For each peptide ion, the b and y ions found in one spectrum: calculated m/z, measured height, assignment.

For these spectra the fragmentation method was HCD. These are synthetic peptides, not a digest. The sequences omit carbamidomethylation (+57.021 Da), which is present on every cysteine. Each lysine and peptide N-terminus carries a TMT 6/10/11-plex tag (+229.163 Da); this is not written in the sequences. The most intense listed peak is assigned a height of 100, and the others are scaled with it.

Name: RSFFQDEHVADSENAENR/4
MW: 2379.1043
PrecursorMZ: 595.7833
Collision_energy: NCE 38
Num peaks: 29
175.119 6 y1
289.162 14 y2
384.224 2 b4^2
418.204 6 y3
426.214 33 b8^3
448.253 4 b5^2
459.237 5 b9^3
482.916 5 b10^3
489.242 10 y4
505.766 62 b6^2
521.258 19 b11^3
550.269 4 b12^3
570.288 100 b7^2
593.283 2 b13^3
603.284 18 y5
631.297 2 b14^3
638.817 67 b8^2
688.351 4 b9^2
723.870 2 b10^2
732.327 6 y6
781.383 5 b11^2
819.359 17 y7
824.899 1 b12^2
889.421 1 b13^2
934.386 15 y8
1005.423 20 y9
1010.526 4 b6
1104.492 3 y10
1139.568 6 b7

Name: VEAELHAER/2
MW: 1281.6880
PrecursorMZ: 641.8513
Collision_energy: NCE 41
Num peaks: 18
175.119 83 y1
304.162 9 y2
329.239 24 b1
375.199 12 y3
454.756 19 b6^2
458.281 29 b2
490.274 8 b7^2
512.258 11 y4
529.318 21 b3
554.795 6 b8^2
625.342 31 y5
658.361 100 b4
754.384 6 y6
771.445 85 b5
825.421 25 y7
908.504 10 b6
954.464 23 y8
979.541 5 b7

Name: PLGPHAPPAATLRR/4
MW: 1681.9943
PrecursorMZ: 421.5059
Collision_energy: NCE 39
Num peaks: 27
175.119 25 y1
273.180 1 y4^2
294.515 2 y8^3
308.698 1 y5^2
327.223 2 b1
331.220 1 y2
344.217 4 y6^2
363.881 2 y10^3
366.224 19 b5^2
392.743 50 y7^2
401.742 9 b6^2
440.307 12 b2
441.269 44 y8^2
444.304 1 y3
450.269 3 b7^2
476.788 15 y9^2
497.328 100 b3
534.314 1 b9^2
545.317 3 y10^2
594.381 9 b4
616.389 2 y5
622.355 1 y12^2
687.426 3 y6
731.440 3 b5
784.479 7 y7
802.477 2 b6
881.532 2 y8

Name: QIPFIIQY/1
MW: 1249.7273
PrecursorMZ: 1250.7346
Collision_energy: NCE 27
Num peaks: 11
310.140 1 y2
358.229 25 b1
423.224 2 y3
471.313 100 b2
568.366 3 b3
715.434 29 b4
780.429 32 y6
828.518 74 b5
893.513 10 y7
941.602 68 b6
1069.661 55 b7

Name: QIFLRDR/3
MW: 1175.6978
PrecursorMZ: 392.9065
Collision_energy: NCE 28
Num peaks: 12
120.081 25 immonium F
175.119 64 y1
280.169 3 y4^2
290.146 6 y2
353.703 2 y5^2
358.229 26 b1
410.245 4 y6^2
444.287 6 b5^2
471.313 34 b2
501.800 100 b6^2
559.331 2 y4
618.381 8 b3

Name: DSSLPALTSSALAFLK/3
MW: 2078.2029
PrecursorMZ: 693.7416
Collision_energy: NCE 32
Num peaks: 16
376.276 83 y1
489.360 68 y2
519.261 3 b3
632.345 50 b4
636.428 100 y3
707.465 81 y4
800.435 49 b6
820.549 37 y5
891.586 9 y6
913.519 42 b7
978.619 8 y7
1014.567 10 b8
1065.651 6 y8
1101.599 3 b9
1188.631 4 b10
1259.668 5 b11

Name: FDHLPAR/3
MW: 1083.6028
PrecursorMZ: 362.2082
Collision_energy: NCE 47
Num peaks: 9
172.108 4 y3^2
175.119 98 y1
246.156 17 y2
315.166 1 b3^2
343.209 46 y3
377.239 36 b1
456.293 4 y4
492.266 100 b2
629.324 1 b3

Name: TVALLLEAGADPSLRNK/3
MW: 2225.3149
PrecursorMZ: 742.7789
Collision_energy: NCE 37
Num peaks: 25
331.218 13 b1
376.276 6 y1
380.256 1 y4^2
430.286 14 b2
472.298 100 y6^2
490.319 7 y2
501.323 29 b3
614.407 32 b4
693.881 1 y11^2
727.492 27 b5
750.423 2 y12^2
806.965 2 y13^2
840.576 9 b6
863.507 1 y14^2
899.025 1 y15^2
943.589 26 y6
969.618 7 b7
1040.655 3 b8
1097.677 1 b9
1186.674 2 y9
1257.711 2 y10
1283.741 6 b11
1386.754 2 y11
1499.838 3 y12
1612.922 1 y13

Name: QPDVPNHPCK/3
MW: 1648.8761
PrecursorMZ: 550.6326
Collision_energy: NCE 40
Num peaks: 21
268.657 2 y2^2
317.183 34 y3^2
358.229 53 b1
376.276 37 y1
385.713 7 y4^2
442.734 1 y5^2
455.282 2 b2
491.261 9 y6^2
509.269 2 b7^2
536.306 47 y2
540.795 6 y7^2
570.308 74 b3
633.359 100 y3
646.835 4 y9^2
669.377 40 b4
766.430 2 b5
770.418 2 y4
880.473 22 b6
884.461 1 y5
981.514 3 y6
1017.531 2 b7

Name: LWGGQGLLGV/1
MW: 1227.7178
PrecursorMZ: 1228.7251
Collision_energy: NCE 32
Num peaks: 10
343.254 73 b1
529.334 57 b2
586.356 35 y6
643.377 30 y7
771.435 55 b5
828.457 73 b6
886.478 9 y9
941.541 100 b7
1054.625 67 b8
1111.646 21 b9